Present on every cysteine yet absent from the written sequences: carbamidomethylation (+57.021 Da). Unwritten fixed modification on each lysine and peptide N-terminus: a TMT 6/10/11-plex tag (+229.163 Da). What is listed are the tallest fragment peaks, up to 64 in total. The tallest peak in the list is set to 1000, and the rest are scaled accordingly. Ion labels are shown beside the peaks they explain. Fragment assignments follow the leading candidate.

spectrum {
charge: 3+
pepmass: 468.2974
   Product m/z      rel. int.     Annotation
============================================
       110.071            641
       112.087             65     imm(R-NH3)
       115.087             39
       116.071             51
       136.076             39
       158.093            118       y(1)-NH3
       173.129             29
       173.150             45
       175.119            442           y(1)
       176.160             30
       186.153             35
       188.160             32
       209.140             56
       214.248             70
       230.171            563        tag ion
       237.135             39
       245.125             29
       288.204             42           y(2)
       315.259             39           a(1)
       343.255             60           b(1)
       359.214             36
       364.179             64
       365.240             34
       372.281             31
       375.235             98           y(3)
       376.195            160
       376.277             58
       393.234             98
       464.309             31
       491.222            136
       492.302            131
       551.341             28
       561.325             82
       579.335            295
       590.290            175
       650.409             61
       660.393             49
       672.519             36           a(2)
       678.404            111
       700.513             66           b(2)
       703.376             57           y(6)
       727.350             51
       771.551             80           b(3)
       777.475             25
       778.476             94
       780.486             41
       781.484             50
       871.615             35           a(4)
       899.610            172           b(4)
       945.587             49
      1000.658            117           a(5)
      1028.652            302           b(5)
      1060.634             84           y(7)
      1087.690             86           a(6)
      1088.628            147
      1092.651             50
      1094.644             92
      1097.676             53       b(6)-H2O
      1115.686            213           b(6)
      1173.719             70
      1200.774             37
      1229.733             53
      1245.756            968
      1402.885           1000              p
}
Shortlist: {"LKAQESIR": "99%"}
Mods: only the fixed ones
Chemical formula: C56[13C]8H113N15[15N]2O17
Monoisotopic mass: 1401.8709 Da
Matched intensity: 46%
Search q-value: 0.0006
From protein: Centrosomal protein of 128 kDa (CEP128, Q6ZU80)
Location: 484-491
Order not shown by the fragments: none

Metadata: Sample organism: Homo sapiens. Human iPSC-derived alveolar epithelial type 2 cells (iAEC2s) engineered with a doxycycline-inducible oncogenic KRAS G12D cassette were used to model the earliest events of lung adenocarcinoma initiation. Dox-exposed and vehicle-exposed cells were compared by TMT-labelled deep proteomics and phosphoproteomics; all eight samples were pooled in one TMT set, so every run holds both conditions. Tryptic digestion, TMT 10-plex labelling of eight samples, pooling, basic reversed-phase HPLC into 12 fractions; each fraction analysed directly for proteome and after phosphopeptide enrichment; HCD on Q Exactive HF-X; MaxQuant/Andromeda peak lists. The sample: strain: iPSC line with NKX2-1 GFP and SFTPC tdTomato reporters; material: iPSC-derived alveolar epithelial type 2 cells; genotype: doxycycline-inducible KRAS G12D in AAVS1; extract: whole proteome; tmt mix: doxycycline vs vehicle. The peptides come from proteins digested with trypsin. MS/MS acquired on Q Exactive HF-X. Processing: isotope clusters collapsed and converted to charge 1; other peaks left as measured.